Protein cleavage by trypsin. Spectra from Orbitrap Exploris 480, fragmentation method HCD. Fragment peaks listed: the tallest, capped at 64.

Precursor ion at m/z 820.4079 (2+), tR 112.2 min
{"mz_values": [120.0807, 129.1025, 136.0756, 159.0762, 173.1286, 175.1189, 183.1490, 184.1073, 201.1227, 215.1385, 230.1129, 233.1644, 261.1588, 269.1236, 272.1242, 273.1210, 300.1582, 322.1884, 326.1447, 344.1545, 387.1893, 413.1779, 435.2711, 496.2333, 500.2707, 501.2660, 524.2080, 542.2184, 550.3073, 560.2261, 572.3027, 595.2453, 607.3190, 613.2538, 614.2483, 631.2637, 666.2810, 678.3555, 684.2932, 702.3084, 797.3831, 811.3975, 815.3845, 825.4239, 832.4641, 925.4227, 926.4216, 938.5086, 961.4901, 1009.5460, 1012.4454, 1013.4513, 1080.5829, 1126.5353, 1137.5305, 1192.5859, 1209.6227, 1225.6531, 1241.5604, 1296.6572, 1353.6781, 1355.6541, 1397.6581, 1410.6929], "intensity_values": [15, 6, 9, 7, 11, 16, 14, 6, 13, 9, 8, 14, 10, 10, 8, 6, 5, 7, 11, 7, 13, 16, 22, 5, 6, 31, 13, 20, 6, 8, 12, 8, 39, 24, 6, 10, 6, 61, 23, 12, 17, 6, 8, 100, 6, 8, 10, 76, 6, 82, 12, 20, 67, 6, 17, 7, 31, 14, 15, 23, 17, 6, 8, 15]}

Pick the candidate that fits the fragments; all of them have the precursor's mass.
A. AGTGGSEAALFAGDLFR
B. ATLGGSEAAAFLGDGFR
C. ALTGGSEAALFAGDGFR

AGTGGSEAALFAGDLFR, choice A.

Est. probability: 0.99
Assignments: Imm-F = 120.0807 | int GT = 159.0762 | y1 = 175.1189 | b3 = 230.1129 | int LF-CO = 233.1644 | int LF = 261.1588 | b4-H2O = 269.1236 | int EAA = 272.1242 | int GTGG = 273.1210 | y2 = 322.1884 | b5-H2O = 326.1447 | b5 = 344.1545 | b6-H2O = 413.1779 | y3 = 435.2711 | b7-H2O = 542.2184 | b7 = 560.2261 | y5 = 607.3190 | b8-H2O = 613.2538 | b8 = 631.2637 | y6 = 678.3555 | b9-H2O = 684.2932 | b9 = 702.3084 | b10-H2O = 797.3831 | precursor-H2O^2 = 811.3975 | b10 = 815.3845 | y7 = 825.4239 | y8 = 938.5086 | y9 = 1009.5460 | y10 = 1080.5829 | y11 = 1209.6227 | y12 = 1296.6572 | y13 = 1353.6781 | y14 = 1410.6929